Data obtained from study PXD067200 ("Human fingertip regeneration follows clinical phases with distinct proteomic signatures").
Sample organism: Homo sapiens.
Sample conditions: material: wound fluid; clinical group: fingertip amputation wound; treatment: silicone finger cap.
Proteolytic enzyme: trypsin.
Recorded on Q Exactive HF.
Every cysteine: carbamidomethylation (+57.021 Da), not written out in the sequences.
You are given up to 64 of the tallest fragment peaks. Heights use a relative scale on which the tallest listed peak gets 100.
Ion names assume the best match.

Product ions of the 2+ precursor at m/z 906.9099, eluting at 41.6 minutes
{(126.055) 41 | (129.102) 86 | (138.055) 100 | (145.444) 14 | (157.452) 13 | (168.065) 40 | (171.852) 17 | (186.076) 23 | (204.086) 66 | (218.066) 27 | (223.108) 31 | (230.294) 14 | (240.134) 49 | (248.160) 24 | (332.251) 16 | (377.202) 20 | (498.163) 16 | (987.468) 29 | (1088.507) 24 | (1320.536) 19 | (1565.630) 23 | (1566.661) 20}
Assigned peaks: 248.160 = y2, 377.202 = y3, 987.468 = y9, 1088.507 = y10, 498.163 = b4, 1565.630 = b14, 223.108 = a2
Suggested sequence: SYSCQVTHEGSTVEKT
Reliability: 90%
Formula: C74H117N21O30S
Calculated mass: 1811.7996 Da
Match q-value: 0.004
Neutral mass: 1811.805 Da
Stretches of unproven order: S1-C4, Q5-V6, H8-V13, K15-T16